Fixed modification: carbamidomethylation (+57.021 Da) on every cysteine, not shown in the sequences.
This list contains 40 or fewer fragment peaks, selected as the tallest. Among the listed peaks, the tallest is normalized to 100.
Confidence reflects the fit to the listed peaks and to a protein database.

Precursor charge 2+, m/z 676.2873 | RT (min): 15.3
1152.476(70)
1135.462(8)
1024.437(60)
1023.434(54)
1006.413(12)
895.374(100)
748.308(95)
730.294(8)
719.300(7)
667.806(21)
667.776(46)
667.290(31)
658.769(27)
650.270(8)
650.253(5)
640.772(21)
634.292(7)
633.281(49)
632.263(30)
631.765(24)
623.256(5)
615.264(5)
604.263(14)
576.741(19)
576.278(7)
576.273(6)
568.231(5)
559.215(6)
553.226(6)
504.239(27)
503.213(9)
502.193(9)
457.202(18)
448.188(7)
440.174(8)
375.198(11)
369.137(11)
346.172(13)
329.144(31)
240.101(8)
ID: AQEQFDEEEAR
P(correct): 0.99
Modified residues: none
Calculated monoisotopic mass: 1350.5688 Da
Cleavages seen: 8 of 10
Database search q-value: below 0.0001
Precursor neutral mass: 1350.560 Da
Residues whose order the peaks leave open: E9-R11
Peak assignments: b3 329.144 | y3 375.198 | b4-NH3 440.174 | y7++ 448.188 | b4 457.202 | y8-H2O++ 503.213 | y4 504.239 | y9-NH3++ 568.231 | y9++ 576.741 | y10-H2O++ 631.765 | y10-NH3++ 632.263 | y5 633.281 | y10++ 640.772 | p-H2O++ 667.290 | p-NH3++ 667.776 | b6 719.300 | y6-H2O 730.294 | y6 748.308 | y7 895.374 | y8-NH3 1006.413 | y8 1023.434 | y8 iso1 1024.437 | y9 1152.476

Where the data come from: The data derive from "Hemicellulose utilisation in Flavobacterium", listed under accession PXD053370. Source organism: Flavobacterium sp. F52. Recorded for this sample: material: whole cells; medium: minimal A medium with glucose. Proteins were proteolysed with trypsin. Spectra were acquired on Orbitrap Fusion.